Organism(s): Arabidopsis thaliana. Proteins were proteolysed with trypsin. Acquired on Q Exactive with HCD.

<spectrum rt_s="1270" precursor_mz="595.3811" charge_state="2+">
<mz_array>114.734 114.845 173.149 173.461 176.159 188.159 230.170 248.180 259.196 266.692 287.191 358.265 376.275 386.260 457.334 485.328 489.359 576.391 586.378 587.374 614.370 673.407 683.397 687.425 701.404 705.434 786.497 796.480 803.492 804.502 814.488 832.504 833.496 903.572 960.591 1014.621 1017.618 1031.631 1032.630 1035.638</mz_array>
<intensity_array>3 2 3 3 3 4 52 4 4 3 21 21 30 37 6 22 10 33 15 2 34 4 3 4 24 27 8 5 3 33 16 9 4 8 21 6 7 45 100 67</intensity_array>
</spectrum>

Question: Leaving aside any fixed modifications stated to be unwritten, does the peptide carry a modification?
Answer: Yes. Modification list: a TMT 6/10/11-plex tag on the N-terminus and a TMT 6/10/11-plex tag on K7.

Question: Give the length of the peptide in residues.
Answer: 7 amino acid residues.

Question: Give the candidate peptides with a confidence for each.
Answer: [+229.1629]-GVVESLK[+229.1629]
P(correct): 0.99
Alternatives: n/a

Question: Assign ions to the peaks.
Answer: cleaved tag = 230.17 | a1 = 259.20 | b1 = 287.19 | a2 = 358.27 | y1 = 376.28 | b2 = 386.26 | a3 = 457.33 | b3 = 485.33 | y2 = 489.36 | y3 = 576.39 | precursor-H2O^2 = 586.38 | b4 = 614.37 | a5 = 673.41 | b5-H2O = 683.40 | y4-H2O = 687.43 | b5 = 701.40 | y4 = 705.43 | y5-H2O = 786.50 | b6-H2O = 796.48 | y5 = 804.50 | b6 = 814.49 | y6 = 903.57